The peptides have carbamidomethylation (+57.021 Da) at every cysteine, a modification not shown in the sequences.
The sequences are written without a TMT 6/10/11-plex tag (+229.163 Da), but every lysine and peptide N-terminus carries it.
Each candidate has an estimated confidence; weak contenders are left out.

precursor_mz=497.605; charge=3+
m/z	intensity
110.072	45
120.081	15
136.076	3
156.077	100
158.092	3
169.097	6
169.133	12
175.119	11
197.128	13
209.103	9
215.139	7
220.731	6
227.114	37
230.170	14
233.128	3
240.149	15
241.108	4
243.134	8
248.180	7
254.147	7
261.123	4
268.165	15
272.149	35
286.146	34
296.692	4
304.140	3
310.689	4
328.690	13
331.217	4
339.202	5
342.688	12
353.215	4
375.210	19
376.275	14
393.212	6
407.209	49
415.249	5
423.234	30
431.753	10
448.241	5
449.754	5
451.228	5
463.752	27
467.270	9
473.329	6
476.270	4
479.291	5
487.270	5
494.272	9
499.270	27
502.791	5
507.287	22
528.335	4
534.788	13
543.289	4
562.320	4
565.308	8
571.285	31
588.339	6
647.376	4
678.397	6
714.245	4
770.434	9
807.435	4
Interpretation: M(ox)GHIELAAPVAH
Est. probability: 0.99
Modified residues: oxidation on M1
Matched intensity: 67%
From protein: DNA-directed RNA polymerase subunit beta' (rpoC, A0A6P1ZI03)
Cleavage: one end was not made by the enzyme
Residues the ladder does not order: M1-H3, P9-V10
Assigned peaks:
156.077  y1+
407.209  b5++
110.072  imm(H)
227.114  y2+
286.146  b3++
571.285  b3+
423.234  y4+
499.270  b7++
463.752  b6++
507.287  b3-CH4SO+
268.165  int. APV
230.170  intact tag
197.128  int. PV
534.788  b8++
169.133  int. PV-CO
342.688  b4++
494.272  y5+
209.103  y2-H2O+
565.308  y6+
243.134  int. IE
215.139  int. IE-CO
169.097  int. AP
678.397  y7+
339.202  int. AAPV
807.435  y8+
353.215  int. LAAP
543.289  a3+
476.270  parent-CH4SO+++

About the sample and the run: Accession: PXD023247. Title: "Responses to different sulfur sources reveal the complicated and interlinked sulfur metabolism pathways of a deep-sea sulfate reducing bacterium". The sample material stems from Oceanidesulfovibrio marinus. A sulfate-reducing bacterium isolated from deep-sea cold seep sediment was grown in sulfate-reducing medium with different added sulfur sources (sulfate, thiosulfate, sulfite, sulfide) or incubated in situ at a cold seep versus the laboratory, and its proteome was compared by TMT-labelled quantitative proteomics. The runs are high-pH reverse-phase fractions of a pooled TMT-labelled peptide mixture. Conditions of this sample: run type: fraction series; strain: CS1; material: cells. Protein digestion was performed with trypsin. Mass spectrometer: Q Exactive Plus. Fragmentation method: HCD.